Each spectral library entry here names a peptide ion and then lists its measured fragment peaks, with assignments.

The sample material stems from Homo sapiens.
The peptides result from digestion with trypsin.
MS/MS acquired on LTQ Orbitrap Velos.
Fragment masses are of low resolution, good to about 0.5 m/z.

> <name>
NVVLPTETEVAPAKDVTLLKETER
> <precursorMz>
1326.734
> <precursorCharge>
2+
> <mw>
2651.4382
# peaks
(534.23 : 6) (y4)
(540.11 : 4)
(662.21 : 7) (y5)
(663.42 : 4)
(728.14 : 3)
(752.59 : 5)
(753.31 : 4) (b7)
(775.39 : 7) (y6)
(852.28 : 5)
(948.45 : 4)
(950.91 : 9) (y17++)
(966.41 : 5) (b9-NH3)
(983.38 : 7) (b9)
(989.55 : 6) (y8)
(1005.35 : 4)
(1022.93 : 4)
(1030.65 : 4)
(1040.54 : 4)
(1065.43 : 6)
(1088.47 : 48) (y9)
(1089.53 : 18) (y9 M+1)
(1092.20 : 10)
(1096.29 : 6)
(1104.90 : 5)
(1105.63 : 13)
(1113.91 : 37)
(1114.57 : 64) (y20++)
(1118.42 : 5)
(1126.36 : 4)
(1135.73 : 7)
(1153.13 : 5)
(1162.01 : 12) (y21-H2O++ or y21-NH3++)
(1170.75 : 49) (y21++)
(1203.53 : 16) (y10)
(1204.60 : 5) (y10 M+1)
(1211.51 : 7)
(1220.15 : 38) (y22++)
(1221.15 : 7)
(1269.97 : 10) (y23++)
(1291.73 : 3)
(1304.99 : 20)
(1308.94 : 24)
(1309.76 : 24)
(1455.34 : 4)
(1481.77 : 4) (y13-H2O)
(1482.73 : 3)
(1499.11 : 11)
(1499.78 : 100) (y13)
(1500.89 : 44) (y13 M+1)
(1546.78 : 3) (b15-H2O)
(1552.76 : 6) (y14-H2O)
(1564.75 : 22) (b15)
(1565.69 : 7) (b15 M+1)
(1570.06 : 7)
(1570.76 : 40) (y14)
(1571.79 : 25) (y14 M+1)
(1664.09 : 4)
(1669.78 : 23) (y15)
(1670.72 : 14) (y15 M+1)
(1780.67 : 5)
(1788.81 : 3)
(1798.96 : 7) (y16)
(1899.85 : 22) (y17)
(1901.03 : 14) (y17 M+1)
Assignment confidence: firm

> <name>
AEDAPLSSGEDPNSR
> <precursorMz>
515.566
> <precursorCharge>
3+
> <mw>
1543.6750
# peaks
(200.93 : 4) (b2)
(237.04 : 5)
(340.24 : 3)
(358.52 : 3)
(359.63 : 3)
(378.16 : 5)
(380.33 : 2)
(387.06 : 9) (b4)
(387.94 : 2) (b4 M+1)
(391.78 : 4)
(400.83 : 6)
(425.28 : 3)
(431.27 : 5) (y8++)
(441.25 : 3)
(455.31 : 3)
(457.00 : 4)
(465.81 : 4)
(470.33 : 11) (b10-H2O++)
(473.28 : 12) (y4)
(474.85 : 6) (y9++)
(476.96 : 3)
(479.41 : 4)
(482.87 : 9)
(493.97 : 3)
(496.85 : 9)
(497.65 : 9)
(499.89 : 6)
(500.83 : 2)
(503.63 : 100)
(504.56 : 3)
(505.72 : 13)
(506.63 : 14)
(527.72 : 12) (b11-H2O++)
(536.53 : 6)
(542.69 : 3)
(543.47 : 3)
(552.76 : 2)
(561.74 : 5)
(570.75 : 31) (y11-H2O++)
(571.46 : 10)
(579.39 : 3)
(580.07 : 3)
(588.15 : 11) (y5)
(597.30 : 5) (b6)
(624.44 : 2)
(626.98 : 2)
(642.45 : 2)
(655.17 : 2)
(657.40 : 3)
(663.81 : 51) (y13-H2O++)
(669.71 : 4)
(672.67 : 17) (y13++)
(673.43 : 6)
(679.14 : 3)
(684.28 : 4) (b7)
(717.62 : 2)
(755.00 : 3)
(774.41 : 3) (y7)
(810.36 : 6)
(812.17 : 2)
(815.61 : 2)
(876.33 : 2)
(912.57 : 2)
(1072.22 : 4)
Assignment confidence: firm